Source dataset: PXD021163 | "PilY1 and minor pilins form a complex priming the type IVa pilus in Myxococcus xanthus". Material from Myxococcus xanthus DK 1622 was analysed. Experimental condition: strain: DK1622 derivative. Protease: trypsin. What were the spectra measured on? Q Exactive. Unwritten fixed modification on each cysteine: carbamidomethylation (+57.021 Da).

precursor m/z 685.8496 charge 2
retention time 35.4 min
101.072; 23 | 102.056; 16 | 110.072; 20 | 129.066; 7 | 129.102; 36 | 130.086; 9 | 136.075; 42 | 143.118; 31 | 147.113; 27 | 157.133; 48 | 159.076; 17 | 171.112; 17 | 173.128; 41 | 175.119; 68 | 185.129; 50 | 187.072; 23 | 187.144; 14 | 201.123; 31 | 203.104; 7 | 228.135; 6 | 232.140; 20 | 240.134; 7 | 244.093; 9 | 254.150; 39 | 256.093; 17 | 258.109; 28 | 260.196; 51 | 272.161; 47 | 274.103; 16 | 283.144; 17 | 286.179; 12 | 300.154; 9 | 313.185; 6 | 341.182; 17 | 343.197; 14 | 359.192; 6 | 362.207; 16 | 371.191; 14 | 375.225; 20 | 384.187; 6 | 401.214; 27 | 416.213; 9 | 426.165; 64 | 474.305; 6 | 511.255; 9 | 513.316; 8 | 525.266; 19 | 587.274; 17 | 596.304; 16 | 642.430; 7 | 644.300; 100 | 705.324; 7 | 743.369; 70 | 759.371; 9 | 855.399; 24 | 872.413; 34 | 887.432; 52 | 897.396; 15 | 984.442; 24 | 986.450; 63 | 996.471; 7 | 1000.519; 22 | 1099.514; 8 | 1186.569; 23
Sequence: LASLNEVGGEPER
Estimated confidence: firm, 99%
Mods: none
Monoisotopic mass: 1369.6838 Da
Cleavages seen: 9 of 12
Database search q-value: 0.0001
Observed mass: 1369.685 Da
Peak assignments: 102.056 (imm E), 157.133 (a2), 175.119 (y1), 185.129 (b2), 244.093 (GGE internal), 254.150 (b3-H2O), 272.161 (b3), 384.187 (y3-NH3), 401.214 (y3), 587.274 (y5), 644.300 (y6), 743.369 (y7), 872.413 (y8), 986.450 (y9), 1186.569 (y11)
Likely co-fragmented peptide: ADSIECVAYSQK, 2+, precursor 685.82. Ions: 147.113 (y1), 187.072 (b2), 274.103 (b3), 362.207 (y3), 525.266 (y4), 596.304 (y5), 855.399 (y7), 984.442 (y8)